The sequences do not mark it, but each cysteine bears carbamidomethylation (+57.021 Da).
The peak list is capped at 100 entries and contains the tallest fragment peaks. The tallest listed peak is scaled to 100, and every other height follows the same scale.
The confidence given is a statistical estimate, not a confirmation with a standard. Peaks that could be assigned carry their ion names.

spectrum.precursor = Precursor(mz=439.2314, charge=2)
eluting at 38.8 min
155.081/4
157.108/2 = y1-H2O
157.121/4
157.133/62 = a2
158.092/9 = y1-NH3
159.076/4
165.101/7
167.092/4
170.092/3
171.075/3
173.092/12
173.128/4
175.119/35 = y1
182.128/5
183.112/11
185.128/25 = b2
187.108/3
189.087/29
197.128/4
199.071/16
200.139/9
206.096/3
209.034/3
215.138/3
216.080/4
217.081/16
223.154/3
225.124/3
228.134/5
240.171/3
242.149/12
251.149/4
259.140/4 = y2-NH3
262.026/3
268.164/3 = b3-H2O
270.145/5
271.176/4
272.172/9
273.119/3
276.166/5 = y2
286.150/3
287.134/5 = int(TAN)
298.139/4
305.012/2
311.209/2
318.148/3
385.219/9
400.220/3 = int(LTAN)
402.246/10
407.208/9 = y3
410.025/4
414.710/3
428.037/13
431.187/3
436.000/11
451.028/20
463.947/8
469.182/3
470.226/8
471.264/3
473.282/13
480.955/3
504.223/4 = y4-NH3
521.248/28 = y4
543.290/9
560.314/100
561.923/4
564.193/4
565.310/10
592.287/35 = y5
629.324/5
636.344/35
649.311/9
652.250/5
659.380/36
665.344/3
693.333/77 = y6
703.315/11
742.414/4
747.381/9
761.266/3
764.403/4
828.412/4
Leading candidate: ALTANMTR
Assignment confidence: 99%
Could also be: none found
Elemental formula: C35H64N12O12S
Precursor mass error: -0.6 ppm
Backbone bonds with an ion: 6 of 7
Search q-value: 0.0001
Protein: Transcriptional regulatory protein PmpR (pmpR, Q51423)
Species: Pseudomonas aeruginosa
Observed mass: 876.448 Da

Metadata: The sample was prepared from Pseudomonas aeruginosa PAO1. Experimental condition: material: cells; medium: M9 minimal medium; time: 16 h (mid-log phase). The proteins underwent trypsin digestion. These spectra were measured on Q Exactive.